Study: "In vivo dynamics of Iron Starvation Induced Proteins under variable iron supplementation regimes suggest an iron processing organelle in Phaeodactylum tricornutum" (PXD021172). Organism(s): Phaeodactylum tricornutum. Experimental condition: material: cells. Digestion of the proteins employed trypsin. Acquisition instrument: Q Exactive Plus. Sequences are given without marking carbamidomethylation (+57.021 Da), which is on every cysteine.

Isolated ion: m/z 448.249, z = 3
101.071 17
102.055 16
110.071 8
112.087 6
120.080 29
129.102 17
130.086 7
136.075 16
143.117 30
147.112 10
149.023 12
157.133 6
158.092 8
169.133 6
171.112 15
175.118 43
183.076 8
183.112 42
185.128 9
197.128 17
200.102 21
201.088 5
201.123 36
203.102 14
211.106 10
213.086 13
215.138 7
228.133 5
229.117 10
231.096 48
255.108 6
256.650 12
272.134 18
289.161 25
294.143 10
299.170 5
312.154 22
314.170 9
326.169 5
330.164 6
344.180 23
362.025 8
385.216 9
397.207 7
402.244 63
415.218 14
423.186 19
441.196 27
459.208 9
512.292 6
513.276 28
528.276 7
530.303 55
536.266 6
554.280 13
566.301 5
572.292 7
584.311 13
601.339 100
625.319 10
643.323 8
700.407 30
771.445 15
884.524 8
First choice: EVTELAVAQLNR
Assignment confidence: 99%
Formula: C57H99N17O20
Calculated mass: 1341.7252 Da
Share of listed intensity explained: 76%
Bonds covered: 10 of 11
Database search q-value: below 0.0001
Precursor neutral mass: 1341.725 Da
Stretches of unproven order: E1-V2
Annotation: 101.07 Imm-Q | 102.06 a1 | 112.09 Imm-R-NH3 | 143.12 int AV-CO | 157.13 int LA-CO | 158.09 y1-NH3 | 171.11 int AV | 175.12 y1 | 185.13 int LA | 200.10 int AQ | 201.12 a2 | 203.10 int TE-CO | 211.11 b2-H2O | 213.09 int TE-H2O | 228.13 int LN | 229.12 b2 | 231.10 int TE | 272.13 y2-NH3 | 289.16 y2 | 299.17 int VAQ | 312.15 b3-H2O | 314.17 int ELA | 326.17 int TEL-H2O | 330.16 b3 | 344.18 int TEL | 385.22 y3-NH3 | 402.24 y3 | 415.22 int TELA | 441.20 b4-H2O | 459.21 b4 | 512.29 y4-H2O | 513.28 y4-NH3 | 530.30 y4 | 554.28 b5-H2O | 572.29 b5 | 584.31 y5-NH3 | 601.34 y5 | 625.32 b6-H2O | 643.32 b6 | 700.41 y6 | 771.45 y7 | 884.52 y8